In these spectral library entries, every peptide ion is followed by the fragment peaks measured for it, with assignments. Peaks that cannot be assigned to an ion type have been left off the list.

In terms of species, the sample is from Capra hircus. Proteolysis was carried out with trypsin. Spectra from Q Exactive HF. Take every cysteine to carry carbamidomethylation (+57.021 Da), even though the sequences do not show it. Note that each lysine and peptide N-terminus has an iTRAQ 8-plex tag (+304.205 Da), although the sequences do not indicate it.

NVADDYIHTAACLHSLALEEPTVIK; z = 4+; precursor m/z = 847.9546
110.071 100 imm(H)
451.314 46 y1+
819.411 37 b5+
982.474 32 b6+
564.398 30 y2+
1095.559 29 b7+
658.322 28 b15+++
818.390 27 b12++
861.571 23 y5+
136.076 21 imm(Y)
738.373 17 b11++
419.251 15 b1+
874.931 14 b13++
704.383 14 b4+
518.320 13 b2+
629.308 13 b14+++
663.468 13 y3+
616.811 13 b8++
719.693 12 b17+++
667.335 12 b9++
702.856 9 b10++
181.097 9 internal PT-H2O
693.850 8 b10-H2O++
199.108 8 internal PT
280.166 7 internal PTV-H2O
977.971 7 b15-H2O++
171.113 7 internal VA
764.521 7 y4+
589.358 6 b3+
809.381 5 b12-H2O++
298.176 5 internal PTV
1079.043 5 b17++
1034.515 5 b16-H2O++
954.484 5 a6+
696.016 5 b16+++
225.098 5 internal HS
943.456 4 b14++
986.979 4 b15++
409.215 4 internal HSLA
1067.563 4 a7+
Confidence: 99%

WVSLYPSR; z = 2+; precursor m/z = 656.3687
342.177 100 y3-NH3+
821.453 74 y7+
722.383 64 y6+
175.119 62 y1+
359.204 48 y3+
136.076 42 imm(Y)
491.291 32 b1+
522.267 30 y4+
677.389 28 b3+
505.241 22 y4-NH3+
659.380 19 b3-H2O+
463.296 18 a1+
245.127 17 y2-NH3+
635.353 16 y5+
112.087 15 imm(R-NH3)
305.210 14 tag ion
157.096 13 internal PS-CO
158.093 12 y1-NH3+
185.092 11 internal PS
590.358 11 b2+
790.472 9 b4+
159.092 8 imm(W)
772.464 8 b4-H2O+
Confidence: 99%